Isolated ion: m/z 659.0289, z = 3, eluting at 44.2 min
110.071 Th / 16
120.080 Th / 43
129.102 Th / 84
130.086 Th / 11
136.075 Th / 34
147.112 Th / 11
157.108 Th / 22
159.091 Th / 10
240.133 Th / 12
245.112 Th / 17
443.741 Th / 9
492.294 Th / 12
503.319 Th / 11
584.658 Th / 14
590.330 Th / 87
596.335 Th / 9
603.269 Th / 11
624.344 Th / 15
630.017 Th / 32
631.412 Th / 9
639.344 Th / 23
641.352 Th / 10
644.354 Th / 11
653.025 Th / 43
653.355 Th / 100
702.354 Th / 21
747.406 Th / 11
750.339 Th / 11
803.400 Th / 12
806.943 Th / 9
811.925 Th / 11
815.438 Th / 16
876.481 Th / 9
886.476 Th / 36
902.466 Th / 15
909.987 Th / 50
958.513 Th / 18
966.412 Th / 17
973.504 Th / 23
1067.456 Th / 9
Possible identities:
1) RPVEGYLAVAVVRRSDTS, probability 0.90
Modified residues: none | Formula: C85H143N27O27 | Theoretical neutral mass: 1974.0647 Da | Precursor error: +0.1 ppm | Intensity explained: 42% | Precursor neutral mass: 1974.065 Da | Residues the ladder does not order: P2-V3, G5-Y6, V9-S18
Peak labels: 747.406 y(14)(2+), 811.925 y(15)(2+), 909.987 y(17)(2+), 702.354 b(6), 815.438 b(7), 886.476 b(8), 443.741 b(8)(2+), 803.400 y(7)-17, 902.466 y(8)-17, 973.504 y(9)-17, 876.481 b(16)-17(2+), 653.025 p-18(3+), 653.355 p-17(3+), 136.075 Y immonium
Likely co-fragmented peptide: MREWFSETFQKVKEK (3+), giving 147.112 y(1), 503.319 y(4), 603.269 b(4), 631.412 y(5), 750.339 b(5), 966.412 b(7), 1067.456 b(8)

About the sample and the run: This sample is of Homo sapiens origin. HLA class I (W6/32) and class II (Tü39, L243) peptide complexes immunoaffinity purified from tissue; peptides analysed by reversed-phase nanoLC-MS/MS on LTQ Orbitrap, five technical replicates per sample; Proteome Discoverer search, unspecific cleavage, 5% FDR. Conditions of this sample: material: tumor tissue; clinical group: clear cell renal cell carcinoma; extract: HLA class II peptides (Tü39 and L243 immunoprecipitation). No protease was used to prepare these peptides. Measured on LTQ Orbitrap (HCD).